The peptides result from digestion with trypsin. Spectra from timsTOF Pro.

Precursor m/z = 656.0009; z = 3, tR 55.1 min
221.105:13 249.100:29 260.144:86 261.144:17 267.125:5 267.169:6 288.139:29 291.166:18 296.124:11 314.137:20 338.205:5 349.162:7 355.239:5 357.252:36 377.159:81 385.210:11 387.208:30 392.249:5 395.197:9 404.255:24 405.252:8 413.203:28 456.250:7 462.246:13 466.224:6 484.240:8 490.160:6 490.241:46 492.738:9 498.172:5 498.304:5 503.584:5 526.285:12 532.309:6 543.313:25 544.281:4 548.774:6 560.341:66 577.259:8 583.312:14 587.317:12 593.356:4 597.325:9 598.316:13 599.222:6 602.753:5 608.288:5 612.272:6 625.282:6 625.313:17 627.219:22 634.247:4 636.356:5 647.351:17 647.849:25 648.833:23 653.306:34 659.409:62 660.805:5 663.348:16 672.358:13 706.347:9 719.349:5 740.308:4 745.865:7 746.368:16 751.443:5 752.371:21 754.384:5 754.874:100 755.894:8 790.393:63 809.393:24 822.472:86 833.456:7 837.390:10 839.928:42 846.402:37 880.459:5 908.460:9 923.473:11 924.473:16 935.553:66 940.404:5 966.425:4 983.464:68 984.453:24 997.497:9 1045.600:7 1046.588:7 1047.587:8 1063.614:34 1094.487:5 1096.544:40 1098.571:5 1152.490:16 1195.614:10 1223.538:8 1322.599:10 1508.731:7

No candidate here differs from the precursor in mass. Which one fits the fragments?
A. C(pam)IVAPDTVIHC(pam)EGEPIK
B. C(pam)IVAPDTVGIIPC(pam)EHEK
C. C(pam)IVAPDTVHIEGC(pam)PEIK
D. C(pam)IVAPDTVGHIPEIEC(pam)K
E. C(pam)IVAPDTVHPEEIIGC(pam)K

Option A: C(pam)IVAPDTVIHC(pam)EGEPIK. Compare the matched b and y ions: 17 for A, 12 for B, 14 for C, 13 for D and 12 for E.

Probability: 99%
Ions assigned: 260.144: a2, 288.139: b2, 296.124: PDT-H2O internal, 314.137: PDT internal, 357.252: y3, 387.208: b3, 413.203: PDTV internal, 490.160: C(pam)EGE internal, 526.285: y5-NH3, 543.313: y5, 548.774: y9 2+, 598.316: y10 2+, 648.833: y11 2+, 663.348: PDTVIH internal, 672.358: y6, 706.347: y12 2+, 745.865: y13-H2O 2+, 746.368: y13-NH3 2+, 754.874: y13 2+, 790.393: y14 2+, 839.928: y15 2+, 846.402: y7, 966.425: y8-NH3, 983.464: y8, 1096.544: y9, 1195.614: y10, 1508.731: y13